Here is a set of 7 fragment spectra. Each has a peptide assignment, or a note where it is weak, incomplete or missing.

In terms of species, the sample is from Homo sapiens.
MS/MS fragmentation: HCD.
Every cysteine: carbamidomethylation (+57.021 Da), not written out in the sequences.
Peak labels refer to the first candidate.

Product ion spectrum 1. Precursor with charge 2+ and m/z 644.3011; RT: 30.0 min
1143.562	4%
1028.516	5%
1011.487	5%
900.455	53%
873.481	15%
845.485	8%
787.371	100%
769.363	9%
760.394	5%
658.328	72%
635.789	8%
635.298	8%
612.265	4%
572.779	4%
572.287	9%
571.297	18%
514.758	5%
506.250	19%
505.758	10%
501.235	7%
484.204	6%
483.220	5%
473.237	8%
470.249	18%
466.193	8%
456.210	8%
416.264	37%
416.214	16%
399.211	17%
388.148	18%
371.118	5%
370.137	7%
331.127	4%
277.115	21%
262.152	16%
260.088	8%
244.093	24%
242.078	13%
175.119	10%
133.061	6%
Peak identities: y1 +R at 175.119, y2 +S at 262.152, y3 +H at 399.211, y4 +A at 470.249, y5 +T at 571.297, y6 +S at 658.328, y7 +E at 787.371, y8 +L at 900.455, y9 +Q at 1028.516, y9^2+ at 514.758, b3 +GSD at 260.088, b4 +Q at 388.148, b5 +L at 501.235, y7-18 at 769.363, y9-17 at 1011.487, y9-18^2+ at 505.758, y9-17^2+ at 506.250, b3-18 at 242.078, b4-18 at 370.137, b4-17 at 371.118, b5-18 at 483.220, b5-17 at 484.204, b6-18 at 612.265, a5 at 473.237, parent-18^2+ at 635.298, parent-17^2+ at 635.789, int DQ at 244.093, int SDQ at 331.127
Best match: GSDQLESTAHSR
ID confidence: near certain, 99%
Other candidates: -
Modifications: none
Cleavages seen: 9 of 11
From protein: C-Jun-amino-terminal kinase-interacting protein 4 (SPAG9, O60271)
Location: 184-195
Species: Homo sapiens
Stretches of unproven order: G1-D3

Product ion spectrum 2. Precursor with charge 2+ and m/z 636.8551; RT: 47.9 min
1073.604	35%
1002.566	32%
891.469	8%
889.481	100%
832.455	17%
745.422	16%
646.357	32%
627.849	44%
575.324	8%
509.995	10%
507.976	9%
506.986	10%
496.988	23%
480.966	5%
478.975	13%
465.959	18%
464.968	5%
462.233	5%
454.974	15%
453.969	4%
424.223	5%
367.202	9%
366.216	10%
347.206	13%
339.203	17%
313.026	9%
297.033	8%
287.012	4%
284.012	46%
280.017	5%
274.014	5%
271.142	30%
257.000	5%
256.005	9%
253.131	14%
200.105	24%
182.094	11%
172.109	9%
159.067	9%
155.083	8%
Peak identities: y3 +TAR at 347.206, y4 +D at 462.233, y5 +L at 575.324, y6 +A at 646.357, y7 +V at 745.422, y8 +S at 832.455, y9 +G at 889.481, y10 +I at 1002.566, y11 +A at 1073.604, b2 +QA at 200.105, b3 +A at 271.142, b2-18 at 182.094, b3-18 at 253.131, b4-18 at 366.216, b4-17 at 367.202, b5-17 at 424.223, a2 at 172.109, parent-18^2+ at 627.849
Best match: QAAIGSVALDTAR
ID confidence: near certain, 99%
Other candidates: -
Modifications: none
Cleavages seen: 9 of 12
From protein: Sodium/hydrogen exchanger 9B2 (SLC9B2, Q86UD5)
Location: 464-476
Species: Homo sapiens
Stretches of unproven order: Q1-A2, T11-R13

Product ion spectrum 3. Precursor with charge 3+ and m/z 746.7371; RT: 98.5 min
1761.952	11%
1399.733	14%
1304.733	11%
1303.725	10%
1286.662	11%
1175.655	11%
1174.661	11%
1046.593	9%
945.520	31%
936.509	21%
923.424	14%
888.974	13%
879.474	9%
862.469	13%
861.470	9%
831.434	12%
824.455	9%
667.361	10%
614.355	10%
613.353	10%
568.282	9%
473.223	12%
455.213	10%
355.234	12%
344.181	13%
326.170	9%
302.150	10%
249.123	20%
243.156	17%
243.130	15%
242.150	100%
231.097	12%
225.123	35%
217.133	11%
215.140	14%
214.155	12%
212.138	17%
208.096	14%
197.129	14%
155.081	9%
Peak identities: y10 at 1174.661, y10 isotope at 1175.655
Best match: THELEVLKNEVMSLN(deam)VLIR
ID confidence: toss-up, 40%
Other candidates: THELEVLKN(deam)EVMSLNVLIR - long shot, 15%; ETTPALLLLVEATDRPANASR - long shot, 10%

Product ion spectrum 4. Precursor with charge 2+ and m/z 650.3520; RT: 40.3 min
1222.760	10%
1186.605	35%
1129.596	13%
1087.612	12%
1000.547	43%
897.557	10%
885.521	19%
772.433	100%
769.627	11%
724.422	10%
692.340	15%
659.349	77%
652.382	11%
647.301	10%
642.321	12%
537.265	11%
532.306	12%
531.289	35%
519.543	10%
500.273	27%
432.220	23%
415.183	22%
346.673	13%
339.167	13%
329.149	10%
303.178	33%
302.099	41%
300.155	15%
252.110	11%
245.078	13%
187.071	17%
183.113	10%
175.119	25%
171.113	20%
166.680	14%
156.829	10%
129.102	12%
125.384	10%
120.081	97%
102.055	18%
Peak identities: y1 +R at 175.119, y2 +Q at 303.178, y3 +E at 432.220, y4 +V at 531.289, y5 +Q at 659.349, y6 +L at 772.433, y7 +L at 885.521, y8 +D at 1000.547, y9 +E at 1129.596, y10 +G at 1186.605, b2 +LG at 171.113, b3 +E at 300.155, b4 +D at 415.183, y5-17 at 642.321, int GE at 187.071, int ED at 245.078, int GED at 302.099, E immonium at 102.055
Best match: LGEDLLQVEQR
ID confidence: near certain, 99%
Other candidates: -
Modifications: none
Cleavages seen: 10 of 10
From protein: SH3 domain-binding protein 1 (SH3BP1, Q9Y3L3)
Location: 28-38
Species: Homo sapiens
Stretches of unproven order: none

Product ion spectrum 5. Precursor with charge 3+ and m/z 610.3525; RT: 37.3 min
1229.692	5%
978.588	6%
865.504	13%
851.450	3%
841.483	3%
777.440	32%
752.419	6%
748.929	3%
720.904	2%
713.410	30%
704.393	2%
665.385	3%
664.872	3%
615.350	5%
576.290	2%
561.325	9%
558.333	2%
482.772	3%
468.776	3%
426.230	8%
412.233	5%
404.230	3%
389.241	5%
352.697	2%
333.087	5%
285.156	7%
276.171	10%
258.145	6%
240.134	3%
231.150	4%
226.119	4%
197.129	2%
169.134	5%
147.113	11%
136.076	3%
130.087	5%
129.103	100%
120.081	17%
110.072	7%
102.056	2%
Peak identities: y1 +K at 147.113, y3 +LE at 389.241, y5 +YL at 665.385, y6 +S at 752.419, y7 +L at 865.504, y8 +I at 978.588, y11 +GGH at 1229.692, y11^2+ at 615.350, y13^2+ +PV at 713.410, y14^2+ +A at 748.929, y16^2+ +KG at 841.483, y16^3+ at 561.325, b2 +FK at 276.171, b4 +GA at 404.230, b9 at 851.450, b9^2+ at 426.230, b10^2+ +I at 482.772, b14^2+ at 720.904, b15^2+ +L at 777.440, y1-18 at 129.103, y1-17 at 130.087, y2-18 at 258.145, int PV-28 at 169.134, int PV at 197.129, int GAP at 226.119, E immonium at 102.056, H immonium at 110.072, F immonium at 120.081, Y immonium at 136.076
Best match: FKGAPVGGHILSYLLEK
ID confidence: near certain, 99%
Other candidates: -
Modifications: none
Cleavages seen: 12 of 16
From protein: Unconventional myosin-Ic (MYO1C, O00159)
Location: 208-224
Species: Homo sapiens
Stretches of unproven order: P5-V6, G7-H9, Y13-L14

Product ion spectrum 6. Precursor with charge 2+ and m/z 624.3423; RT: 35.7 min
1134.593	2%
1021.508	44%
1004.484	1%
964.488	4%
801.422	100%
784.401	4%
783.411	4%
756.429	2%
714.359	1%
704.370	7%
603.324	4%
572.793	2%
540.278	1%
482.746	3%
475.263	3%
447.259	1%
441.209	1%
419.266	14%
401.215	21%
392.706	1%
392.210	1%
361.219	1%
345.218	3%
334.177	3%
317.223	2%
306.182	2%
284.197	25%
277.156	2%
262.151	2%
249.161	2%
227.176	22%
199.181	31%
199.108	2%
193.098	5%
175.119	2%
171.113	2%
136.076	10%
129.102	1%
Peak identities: y1 +R at 175.119, y2 +S at 262.151, y3 +V at 361.219, y4 +N at 475.263, y5 +Q at 603.324, y6 +T at 704.370, y7 +P at 801.422, y7^2+ at 401.215, y8 +Y at 964.488, y8^2+ at 482.746, y9 +G at 1021.508, y10 +L at 1134.593, b2 +LL at 227.176, b3 +G at 284.197, b4 +Y at 447.259, y7-18 at 783.411, y7-17 at 784.401, y7-18^2+ at 392.210, y7-17^2+ at 392.706, y9-17 at 1004.484, a2 at 199.181, a4 at 419.266, int LG at 171.113, int PT at 199.108, int LGY at 334.177, int PTQN at 441.209, int PTQNV at 540.278, Y immonium at 136.076
Best match: LLGYPTQNVSR
ID confidence: near certain, 99%
Other candidates: -
Modifications: none
Cleavages seen: 10 of 10
Stretches of unproven order: none

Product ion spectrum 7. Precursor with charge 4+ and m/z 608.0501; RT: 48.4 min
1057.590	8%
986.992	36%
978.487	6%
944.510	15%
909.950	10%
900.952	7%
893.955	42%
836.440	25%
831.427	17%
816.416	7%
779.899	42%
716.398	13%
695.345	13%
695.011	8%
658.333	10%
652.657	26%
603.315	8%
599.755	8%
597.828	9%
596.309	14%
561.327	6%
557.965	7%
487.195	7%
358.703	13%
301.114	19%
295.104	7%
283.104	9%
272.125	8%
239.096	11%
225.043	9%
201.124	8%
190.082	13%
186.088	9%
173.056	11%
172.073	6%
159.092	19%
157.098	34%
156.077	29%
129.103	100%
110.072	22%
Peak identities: y1 +H at 156.077, y5 at 603.315, y6 +L at 716.398, y6^2+ at 358.703, y7 +D at 831.427, y8 +L at 944.510, y9 +L at 1057.590, y10^2+ +H at 597.828, y13^2+ +SNY at 779.899, y14^2+ +L at 836.440, y14^3+ at 557.965, y15^2+ +D at 893.955, y15^3+ at 596.309, y16^2+ +W at 986.992, y16^3+ at 658.333, b2 +GV at 157.098, b3 +D at 272.125, y16-17^2+ at 978.487, a2 at 129.103, int DG at 173.056, int GQ at 186.088, int LS at 201.124, int DGQ at 301.114, int DGQW at 487.195, H immonium at 110.072, W immonium at 159.092
Best match: GVDGQWDLSNYHLLDLGRPHH
ID confidence: near certain, 99%
Other candidates: -
Modifications: none
Cleavages seen: 13 of 20
From protein: C-Jun-amino-terminal kinase-interacting protein 4 (SPAG9, O60271)
Location: 1028-1048
Species: Homo sapiens
Stretches of unproven order: G1-V2, G4-Q5, S9-Y11, G17-H20